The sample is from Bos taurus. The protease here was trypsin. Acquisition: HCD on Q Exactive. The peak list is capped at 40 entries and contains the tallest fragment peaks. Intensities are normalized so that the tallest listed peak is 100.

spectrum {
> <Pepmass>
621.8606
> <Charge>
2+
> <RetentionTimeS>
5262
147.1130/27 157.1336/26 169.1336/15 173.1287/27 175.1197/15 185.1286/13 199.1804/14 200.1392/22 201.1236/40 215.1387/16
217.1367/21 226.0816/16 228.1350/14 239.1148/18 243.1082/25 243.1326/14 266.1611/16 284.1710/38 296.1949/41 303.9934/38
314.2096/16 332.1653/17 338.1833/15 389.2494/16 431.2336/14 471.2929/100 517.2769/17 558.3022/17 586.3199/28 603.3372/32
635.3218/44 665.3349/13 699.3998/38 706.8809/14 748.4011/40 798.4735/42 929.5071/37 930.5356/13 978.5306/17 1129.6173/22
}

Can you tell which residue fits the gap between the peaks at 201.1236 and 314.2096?
Gap 113.0860: leucine or isoleucine (L/I), residue mass 113.0841.

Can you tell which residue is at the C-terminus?
Lysine (K).

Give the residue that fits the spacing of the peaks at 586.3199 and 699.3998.
Measured gap 113.0799 versus residue mass 113.0841: a match to leucine or isoleucine (L/I).

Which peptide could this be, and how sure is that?
ISLMVLDPVQK, probability 0.99

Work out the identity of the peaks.
| m/z | ion |
|---|---|
| 147.1130 | y1 |
| 173.1287 | a2 |
| 200.1392 | int VQ-28 |
| 201.1236 | b2 |
| 228.1350 | int VQ |
| 296.1949 | b3-18 |
| 314.2096 | b3 |
| 332.1653 | int SLM |
| 431.2336 | int SLMV |
| 471.2929 | y4 |
| 586.3199 | y5 |
| 699.3998 | y6 |
| 798.4735 | y7 |
| 929.5071 | y8 |

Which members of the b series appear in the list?
b2 and b3.

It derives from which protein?
CD48 molecule (CD48, Q2KHZ6), residues 120 to 130.

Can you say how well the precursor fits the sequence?
theoretical_mz=621.8599; error=+1.0 ppm.